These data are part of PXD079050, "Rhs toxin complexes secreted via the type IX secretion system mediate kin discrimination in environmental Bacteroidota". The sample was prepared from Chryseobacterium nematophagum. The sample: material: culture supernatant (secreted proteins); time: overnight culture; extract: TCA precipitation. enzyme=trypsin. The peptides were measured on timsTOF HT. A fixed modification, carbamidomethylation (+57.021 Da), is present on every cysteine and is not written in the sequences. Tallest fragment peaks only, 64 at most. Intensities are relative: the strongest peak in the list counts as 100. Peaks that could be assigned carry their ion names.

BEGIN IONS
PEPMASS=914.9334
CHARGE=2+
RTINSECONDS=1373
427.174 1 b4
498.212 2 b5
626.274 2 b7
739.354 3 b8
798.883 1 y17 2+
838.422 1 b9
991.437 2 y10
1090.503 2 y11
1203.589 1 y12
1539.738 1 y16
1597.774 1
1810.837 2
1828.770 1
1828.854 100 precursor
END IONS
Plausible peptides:
- TMGHAGAIVGGDEDTAQAK (highly likely, 90%)
Modified residues: none
Chemical formula: C74H121N23O29S
Theoretical neutral mass: 1827.8421 Da
Precursor error: +5.5 ppm
Backbone bonds with an ion: 7 of 18
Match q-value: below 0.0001
Protein: Succinate--CoA ligase [ADP-forming] subunit alpha (sucD, A0A3M7LBH3)
Position in protein: 245-263
Taxon: Chryseobacterium nematophagum
Residues the ladder does not order: T1-M2, G6-A7, G10-K19